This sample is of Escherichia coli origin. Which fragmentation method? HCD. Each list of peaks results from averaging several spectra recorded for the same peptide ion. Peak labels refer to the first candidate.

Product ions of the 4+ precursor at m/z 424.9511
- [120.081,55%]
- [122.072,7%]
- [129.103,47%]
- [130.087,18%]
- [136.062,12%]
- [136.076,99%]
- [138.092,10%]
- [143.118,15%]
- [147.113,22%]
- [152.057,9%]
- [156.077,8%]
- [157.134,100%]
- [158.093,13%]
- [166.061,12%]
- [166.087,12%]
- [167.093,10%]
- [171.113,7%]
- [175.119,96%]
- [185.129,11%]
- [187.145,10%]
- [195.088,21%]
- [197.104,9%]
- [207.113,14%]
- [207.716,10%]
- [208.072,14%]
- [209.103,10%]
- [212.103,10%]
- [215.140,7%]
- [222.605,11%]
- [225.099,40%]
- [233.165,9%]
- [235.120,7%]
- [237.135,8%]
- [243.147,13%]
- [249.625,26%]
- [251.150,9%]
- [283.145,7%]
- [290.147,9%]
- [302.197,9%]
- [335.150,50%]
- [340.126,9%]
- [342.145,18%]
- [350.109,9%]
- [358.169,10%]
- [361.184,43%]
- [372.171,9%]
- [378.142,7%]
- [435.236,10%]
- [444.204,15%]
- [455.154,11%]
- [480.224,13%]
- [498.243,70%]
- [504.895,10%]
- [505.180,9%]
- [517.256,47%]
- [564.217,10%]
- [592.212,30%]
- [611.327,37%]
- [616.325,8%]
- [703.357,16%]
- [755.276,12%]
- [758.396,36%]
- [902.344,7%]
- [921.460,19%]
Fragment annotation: 120.081 -> immonium F, 136.076 -> immonium Y, 157.134 -> a2, 158.093 -> y1-NH3, 175.119 -> y1, 185.129 -> b2, 197.104 -> internal-SH-CO, 209.103 -> internal-HA, 225.099 -> internal-SH, 249.625 -> y4(2+), 251.150 -> internal-IH, 290.147 -> y2, 340.126 -> internal-SHD, 361.184 -> y3, 455.154 -> internal-SHDD, 498.243 -> y4, 504.895 -> y12(3+), 505.180 -> internal-HDDH, 611.327 -> y5, 758.396 -> y6, 921.460 -> y7
Match: AISHDDHYFIHADR (confidence 0.99)
Mods: none; Calculated mass: 1695.7754 Da; Cleavages seen: 8 of 13; Protein match: ABC transporter ATP-binding/permease protein YojI (yojI, P33941); Location: 505-518; Taxon: Escherichia coli; Stretches of unproven order: A1-I2, S3-H7